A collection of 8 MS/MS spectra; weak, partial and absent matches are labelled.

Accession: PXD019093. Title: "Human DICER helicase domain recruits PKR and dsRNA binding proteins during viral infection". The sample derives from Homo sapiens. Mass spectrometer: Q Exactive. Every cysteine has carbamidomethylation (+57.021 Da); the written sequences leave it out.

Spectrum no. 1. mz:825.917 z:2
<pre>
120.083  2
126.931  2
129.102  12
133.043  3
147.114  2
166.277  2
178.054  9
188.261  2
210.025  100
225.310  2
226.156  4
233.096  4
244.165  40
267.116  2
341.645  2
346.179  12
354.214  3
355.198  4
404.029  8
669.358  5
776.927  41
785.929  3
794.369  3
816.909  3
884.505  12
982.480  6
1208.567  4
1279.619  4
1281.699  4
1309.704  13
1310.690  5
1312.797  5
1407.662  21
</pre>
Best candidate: TMLLLSRS(ph)PEAQPK
Chance of being right: 70%
Other candidates: TMLLLS(ph)RSPEAQPK 30%
Peak annotations for the leading candidate: 129.102 [y(1)-H2O] | 147.114 [y(1)] | 226.156 [y(2)-H2O] | 233.096 [b(2)] | 244.165 [y(2)] | 346.179 [b(3)] | 354.214 [y(3)-H2O] | 355.198 [y(3)-NH3] | 669.358 [y(6)] | 776.927 [parent-H3PO4++] | 816.909 [parent-H2O++] | 884.505 [b(8)-H3PO4] | 982.480 [b(8)] | 1208.567 [b(10)] | 1279.619 [b(11)] | 1309.704 [b(12)-H3PO4] | 1310.690 [b(12)-H3PO4 iso1] | 1407.662 [b(12)]

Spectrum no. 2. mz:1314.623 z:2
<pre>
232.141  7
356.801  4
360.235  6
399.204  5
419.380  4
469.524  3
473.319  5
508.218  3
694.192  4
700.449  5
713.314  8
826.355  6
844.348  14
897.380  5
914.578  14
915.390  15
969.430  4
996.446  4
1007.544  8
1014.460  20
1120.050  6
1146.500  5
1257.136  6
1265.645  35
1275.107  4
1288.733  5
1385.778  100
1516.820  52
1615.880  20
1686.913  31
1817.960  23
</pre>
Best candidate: STSDGS(ph)PVMAVMPGTTDTIQVLKGR
Chance of being right: 45%
Other candidates: STS(ph)DGSPVMAVMPGTTDTIQVLKGR 25%; S(ph)TSDGSPVMAVMPGTTDTIQVLKGR 20%; ST(ph)SDGSPVMAVMPGTTDTIQVLKGR 5%
Peak annotations for the leading candidate: 232.141 [y(2)] | 360.235 [y(3)] | 399.204 [int PVMA] | 473.319 [y(4)] | 700.449 [y(6)] | 713.314 [b(8)-H3PO4] | 844.348 [b(9)-H3PO4] | 914.578 [y(8)] | 915.390 [b(10)-H3PO4] | 1007.544 [y(19)++] | 1014.460 [b(11)-H3PO4] | 1265.645 [parent-H3PO4++] | 1288.733 [y(12)] | 1385.778 [y(13)] | 1516.820 [y(14)] | 1615.880 [y(15)] | 1686.913 [y(16)] | 1817.960 [y(17)]

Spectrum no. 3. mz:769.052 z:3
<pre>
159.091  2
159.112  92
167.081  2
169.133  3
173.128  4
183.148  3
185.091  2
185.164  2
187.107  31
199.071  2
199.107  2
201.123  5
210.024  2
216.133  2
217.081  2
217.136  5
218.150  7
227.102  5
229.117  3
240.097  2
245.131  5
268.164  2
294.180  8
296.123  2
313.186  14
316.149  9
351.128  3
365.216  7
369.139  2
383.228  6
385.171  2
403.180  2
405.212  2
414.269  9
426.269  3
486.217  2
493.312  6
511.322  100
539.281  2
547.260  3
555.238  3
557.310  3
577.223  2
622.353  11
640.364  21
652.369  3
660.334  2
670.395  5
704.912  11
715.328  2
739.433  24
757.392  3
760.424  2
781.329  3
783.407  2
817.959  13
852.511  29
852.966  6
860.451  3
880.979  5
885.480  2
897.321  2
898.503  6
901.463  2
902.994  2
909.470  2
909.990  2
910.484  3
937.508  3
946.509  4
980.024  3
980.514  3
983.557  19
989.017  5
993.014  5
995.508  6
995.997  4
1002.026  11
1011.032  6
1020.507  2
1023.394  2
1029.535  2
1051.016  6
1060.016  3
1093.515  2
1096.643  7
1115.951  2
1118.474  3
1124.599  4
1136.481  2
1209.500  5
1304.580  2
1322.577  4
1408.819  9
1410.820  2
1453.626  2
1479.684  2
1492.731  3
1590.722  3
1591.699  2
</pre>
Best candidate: SVESTS(ph)PEPSKIMLVEPPVAK
Chance of being right: 95%
Peak annotations: 159.112 [y(3)++] | 167.081 [int PS-H2O] | 185.091 [int PS] | 187.107 [b(2)] | 199.071 [int ES-H2O] | 199.107 [int PE-CO] | 201.123 [y(2)-NH3] | 216.133 [int SK] | 217.081 [int ES] | 217.136 [int IM-CO] | 218.150 [y(2)] | 227.102 [int PE] | 229.117 [int VE] | 245.131 [int IM] | 268.164 [int PVA] | 294.180 [int PPV] | 313.186 [int PSK] | 316.149 [b(3)] | 365.216 [int PPVA] | 385.171 [b(4)-H2O] | 403.180 [b(4)] | 414.269 [y(4)] | 426.269 [int PSKI] | 486.217 [b(5)-H2O] | 511.322 [y(5)] | 539.281 [int PEPSK] | 557.310 [int PSKIM] | 622.353 [y(6)-H2O] | 640.364 [y(6)] | 652.369 [int PEPSKI] | 670.395 [int PSKIML] | 704.912 [y(13)++] | 739.433 [y(7)] | 760.424 [y(14)-H2O++] | 817.959 [y(15)++] | 852.511 [y(8)] | 897.321 [b(8)] | 901.463 [y(16)++] | 902.994 [y(17)-H3PO4++] | 946.509 [y(18)-H3PO4++] | 983.557 [y(9)] | 995.508 [y(18)++] | 995.997 [y(18)++ iso1] | 1011.032 [y(19)-H3PO4++] | 1051.016 [y(19)-H2O++] | 1060.016 [y(19)++] | 1096.643 [y(10)] | 1209.500 [b(11)] | 1304.580 [b(12)-H2O] | 1322.577 [b(12)] | 1408.819 [y(13)] | 1453.626 [b(13)]

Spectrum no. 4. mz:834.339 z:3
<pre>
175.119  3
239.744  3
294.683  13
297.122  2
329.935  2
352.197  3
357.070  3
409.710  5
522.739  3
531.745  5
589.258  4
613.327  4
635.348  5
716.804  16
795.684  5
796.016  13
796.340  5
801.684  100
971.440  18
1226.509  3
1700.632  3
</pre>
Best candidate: not identified

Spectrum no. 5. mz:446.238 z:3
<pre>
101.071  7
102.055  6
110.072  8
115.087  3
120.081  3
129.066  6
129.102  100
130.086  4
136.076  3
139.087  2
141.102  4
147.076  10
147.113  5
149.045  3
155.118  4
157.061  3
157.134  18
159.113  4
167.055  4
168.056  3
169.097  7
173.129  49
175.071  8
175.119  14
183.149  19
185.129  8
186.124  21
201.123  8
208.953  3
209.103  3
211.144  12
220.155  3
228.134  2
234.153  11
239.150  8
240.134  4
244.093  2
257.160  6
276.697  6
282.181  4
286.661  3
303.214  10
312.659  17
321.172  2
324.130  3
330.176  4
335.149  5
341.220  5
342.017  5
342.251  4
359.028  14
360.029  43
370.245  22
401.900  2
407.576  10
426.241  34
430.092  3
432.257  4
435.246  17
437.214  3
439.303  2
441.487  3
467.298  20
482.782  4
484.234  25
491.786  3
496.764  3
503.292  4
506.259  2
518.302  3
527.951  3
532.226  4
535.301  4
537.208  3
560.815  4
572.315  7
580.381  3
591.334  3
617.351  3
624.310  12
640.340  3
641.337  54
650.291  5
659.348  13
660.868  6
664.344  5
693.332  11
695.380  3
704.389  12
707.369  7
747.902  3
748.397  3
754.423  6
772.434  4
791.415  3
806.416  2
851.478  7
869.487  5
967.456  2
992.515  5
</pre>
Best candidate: GKALPLSS(ph)AEKR
Chance of being right: 95%
Peak annotations: 102.055 [E immonium] | 120.081 [b(3)-H2O++] | 169.097 [b(2)-NH3] | 175.119 [y(1)] | 186.124 [b(2)] | 234.153 [b(5)++] | 239.150 [b(3)-H2O] | 240.134 [b(3)-NH3] | 257.160 [b(3)] | 282.181 [b(6)-NH3++] | 286.661 [y(5)-H3PO4++] | 303.214 [y(2)] | 330.176 [y(6)-H3PO4++] | 342.251 [a(4)] | 370.245 [b(4)] | 432.257 [y(3)] | 435.246 [y(8)-H3PO4++] | 439.303 [a(5)] | 467.298 [b(5)] | 484.234 [y(8)++] | 491.786 [y(9)-H3PO4++] | 503.292 [y(4)] | 572.315 [y(5)-H3PO4] | 580.381 [b(6)] | 640.340 [y(11)++] | 659.348 [y(6)-H3PO4] | 772.434 [y(7)-H3PO4] | 869.487 [y(8)-H3PO4] | 967.456 [y(8)]

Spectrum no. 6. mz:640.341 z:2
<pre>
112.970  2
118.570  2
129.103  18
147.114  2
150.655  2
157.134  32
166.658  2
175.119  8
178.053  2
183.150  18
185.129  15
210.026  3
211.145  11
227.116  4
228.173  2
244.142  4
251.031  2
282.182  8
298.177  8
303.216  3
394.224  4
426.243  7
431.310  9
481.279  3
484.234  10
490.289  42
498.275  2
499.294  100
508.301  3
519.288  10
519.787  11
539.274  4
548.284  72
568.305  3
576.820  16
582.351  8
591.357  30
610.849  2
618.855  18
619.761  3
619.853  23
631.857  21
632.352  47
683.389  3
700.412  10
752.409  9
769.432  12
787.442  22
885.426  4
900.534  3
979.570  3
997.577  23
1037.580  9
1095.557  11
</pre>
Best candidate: ALPLSS(ph)AEKRK
Chance of being right: 75%
Other candidates: ALPLS(ph)SAEKRK 20%
Peak annotations for the leading candidate: 129.103 [y(1)-H2O] | 147.114 [y(1)] | 157.134 [a(2)] | 183.150 [int LP-CO] | 185.129 [b(2)] | 211.145 [int LP] | 282.182 [b(3)] | 298.177 [int PLS] | 303.216 [y(2)] | 394.224 [y(7)-H3PO4++] | 431.310 [y(3)] | 499.294 [y(9)-H3PO4++] | 539.274 [y(9)-H2O++] | 548.284 [y(9)++] | 591.357 [parent-H3PO4++] | 700.412 [y(6)-H3PO4] | 787.442 [y(7)-H3PO4] | 885.426 [y(7)] | 900.534 [y(8)-H3PO4] | 997.577 [y(9)-H3PO4] | 1095.557 [y(9)]

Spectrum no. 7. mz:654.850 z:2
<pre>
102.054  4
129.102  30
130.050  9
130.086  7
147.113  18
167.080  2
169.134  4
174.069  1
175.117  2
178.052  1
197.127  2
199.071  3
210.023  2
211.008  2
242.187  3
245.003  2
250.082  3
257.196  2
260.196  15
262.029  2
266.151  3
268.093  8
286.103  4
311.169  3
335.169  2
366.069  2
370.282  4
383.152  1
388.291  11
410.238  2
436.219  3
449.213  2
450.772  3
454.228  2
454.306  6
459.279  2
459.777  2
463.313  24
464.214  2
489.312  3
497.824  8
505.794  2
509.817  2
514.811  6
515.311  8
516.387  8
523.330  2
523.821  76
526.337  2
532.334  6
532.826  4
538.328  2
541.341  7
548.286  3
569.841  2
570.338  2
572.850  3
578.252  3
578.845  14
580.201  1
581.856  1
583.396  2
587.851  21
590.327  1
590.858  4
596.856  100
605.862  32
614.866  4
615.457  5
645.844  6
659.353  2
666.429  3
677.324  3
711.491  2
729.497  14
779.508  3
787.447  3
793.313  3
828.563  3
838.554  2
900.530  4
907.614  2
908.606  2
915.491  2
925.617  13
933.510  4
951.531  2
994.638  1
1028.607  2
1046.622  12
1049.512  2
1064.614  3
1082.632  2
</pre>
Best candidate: (ac)-SSS(ph)PVNVKKLK
Chance of being right: 98%
Peak annotations: 102.054 [a(1)] | 129.102 [y(1)-H2O] | 130.050 [b(1)] | 130.086 [y(1)-NH3] | 147.113 [y(1)] | 199.071 [b(2)-H2O] | 242.187 [y(2)-H2O] | 260.196 [y(2)] | 286.103 [b(3)-H3PO4] | 311.169 [int PVN] | 366.069 [b(3)-H2O] | 370.282 [y(3)-H2O] | 383.152 [b(4)-H3PO4] | 388.291 [y(3)] | 410.238 [int PVNV] | 463.313 [y(8)++] | 497.824 [y(9)-H3PO4++] | 516.387 [y(4)] | 538.328 [int PVNVK] | 541.341 [y(10)-H3PO4++] | 580.201 [b(5)] | 590.327 [y(10)++] | 605.862 [parent-H3PO4++] | 615.457 [y(5)] | 645.844 [parent-H2O++] | 666.429 [int PVNVKK] | 729.497 [y(6)] | 793.313 [b(7)] | 828.563 [y(7)] | 925.617 [y(8)] | 951.531 [b(9)-H3PO4] | 994.638 [y(9)-H3PO4] | 1064.614 [b(10)-H3PO4]

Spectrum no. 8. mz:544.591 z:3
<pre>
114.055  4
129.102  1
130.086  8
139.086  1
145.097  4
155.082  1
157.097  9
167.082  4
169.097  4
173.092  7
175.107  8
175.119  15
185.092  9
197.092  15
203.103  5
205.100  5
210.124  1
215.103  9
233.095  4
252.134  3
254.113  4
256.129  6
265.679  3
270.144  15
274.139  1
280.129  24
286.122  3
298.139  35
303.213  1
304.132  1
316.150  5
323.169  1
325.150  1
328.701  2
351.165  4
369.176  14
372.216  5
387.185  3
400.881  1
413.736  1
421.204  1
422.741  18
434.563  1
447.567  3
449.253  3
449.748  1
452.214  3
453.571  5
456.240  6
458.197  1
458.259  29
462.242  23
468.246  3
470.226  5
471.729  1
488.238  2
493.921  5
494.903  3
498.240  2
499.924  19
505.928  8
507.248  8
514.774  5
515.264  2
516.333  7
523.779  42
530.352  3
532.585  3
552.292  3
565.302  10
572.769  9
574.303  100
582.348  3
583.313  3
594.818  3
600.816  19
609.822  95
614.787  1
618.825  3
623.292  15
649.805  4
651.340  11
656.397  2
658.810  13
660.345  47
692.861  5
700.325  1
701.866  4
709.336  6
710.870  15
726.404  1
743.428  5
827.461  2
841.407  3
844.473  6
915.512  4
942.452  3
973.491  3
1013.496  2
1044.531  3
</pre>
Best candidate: (ac)-ATTATMATSGS(ph)ARKR
Chance of being right: 80%
Other candidates: (ac)-ATTATMATS(ph)GSARKR 15%
Peak annotations for the leading candidate: 114.055 [b(1)] | 145.097 [int TA-CO] | 155.082 [int TA-H2O] | 173.092 [int TA] | 175.107 [int TT-CO] | 175.119 [y(1)] | 185.092 [int TT-H2O] | 197.092 [b(2)-H2O] | 203.103 [int TT] | 205.100 [int TM-CO] | 215.103 [b(2)] | 233.095 [int TM] | 256.129 [int TTA-H2O] | 265.679 [y(4)++] | 274.139 [int TTA] | 286.122 [int ATM-H2O] | 298.139 [b(3)-H2O] | 303.213 [y(2)] | 304.132 [int ATM] | 316.150 [b(3)] | 328.701 [y(6)-H3PO4++] | 369.176 [b(4)-H2O] | 372.216 [y(7)-H3PO4++] | 387.185 [b(4)] | 421.204 [y(7)++] | 422.741 [y(8)-H3PO4++] | 458.259 [y(9)-H3PO4++] | 470.226 [b(5)-H2O] | 471.729 [y(8)++] | 488.238 [b(5)] | 498.240 [y(9)-H2O++] | 507.248 [y(9)++] | 523.779 [y(10)-H3PO4++] | 530.352 [y(4)] | 572.769 [y(10)++] | 574.303 [y(11)-H3PO4++] | 609.822 [y(12)-H3PO4++] | 623.292 [y(11)++] | 649.805 [y(12)-H2O++] | 656.397 [y(6)-H3PO4] | 658.810 [y(12)++] | 660.345 [y(13)-H3PO4++] | 700.325 [y(13)-H2O++] | 709.336 [y(13)++] | 710.870 [y(14)-H3PO4++] | 743.428 [y(7)-H3PO4] | 841.407 [y(7)] | 844.473 [y(8)-H3PO4] | 915.512 [y(9)-H3PO4] | 942.452 [y(8)] | 1013.496 [y(9)]